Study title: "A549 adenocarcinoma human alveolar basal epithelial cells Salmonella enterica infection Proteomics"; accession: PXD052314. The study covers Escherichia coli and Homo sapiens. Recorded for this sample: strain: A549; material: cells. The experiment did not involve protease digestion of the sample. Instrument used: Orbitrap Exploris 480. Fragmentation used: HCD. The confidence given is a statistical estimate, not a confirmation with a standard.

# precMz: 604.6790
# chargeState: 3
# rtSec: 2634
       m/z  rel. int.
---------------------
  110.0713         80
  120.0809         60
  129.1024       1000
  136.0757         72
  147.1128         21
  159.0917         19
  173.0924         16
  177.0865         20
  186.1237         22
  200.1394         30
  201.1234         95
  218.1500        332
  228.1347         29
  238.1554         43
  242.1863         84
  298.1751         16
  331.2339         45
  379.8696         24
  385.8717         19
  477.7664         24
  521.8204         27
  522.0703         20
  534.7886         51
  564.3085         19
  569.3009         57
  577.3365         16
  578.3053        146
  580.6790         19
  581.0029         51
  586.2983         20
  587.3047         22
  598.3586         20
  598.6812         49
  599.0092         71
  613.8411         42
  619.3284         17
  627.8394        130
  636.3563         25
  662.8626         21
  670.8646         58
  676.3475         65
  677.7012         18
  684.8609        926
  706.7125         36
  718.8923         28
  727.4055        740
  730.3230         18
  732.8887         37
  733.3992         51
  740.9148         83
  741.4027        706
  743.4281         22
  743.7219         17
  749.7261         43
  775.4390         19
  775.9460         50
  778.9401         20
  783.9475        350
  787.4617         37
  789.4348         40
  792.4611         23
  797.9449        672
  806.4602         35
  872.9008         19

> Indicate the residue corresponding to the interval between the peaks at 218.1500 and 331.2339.
For a gap of 113.0839, the match is leucine or isoleucine (L/I), with residue mass 113.0841.

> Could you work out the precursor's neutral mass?
With 1.00728 as the proton mass, (m/z − 1.00728) × 3 = 1811.015 Da.

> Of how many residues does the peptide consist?
Number of residues: 16.

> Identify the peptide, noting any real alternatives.
1. RGQPRYPVNSVNILKA | 99%

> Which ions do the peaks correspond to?
immonium Y at 136.0757, y2-18 at 200.1394, y2-17 at 201.1234, y2 at 218.1500, int(NI) at 228.1347, int(LK) at 242.1863, b5^2 at 298.1751, y3 at 331.2339, b8^2 at 477.7664, b9^2 at 534.7886, b10-18^2 at 569.3009, b5-18 at 577.3365, b10^2 at 578.3053, prec-18^3 at 598.6812, prec-17^3 at 599.0092, b11-17^2 at 619.3284, b11^2 at 627.8394, b12-17^2 at 676.3475, b12^2 at 684.8609, y13-17^2 at 727.4055, b13-17^2 at 732.8887, b13^2 at 741.4027, b14-17^2 at 789.4348, b14^2 at 797.9449

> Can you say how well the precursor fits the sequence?
From the calculated m/z, 604.6795, an error of -0.8 ppm follows.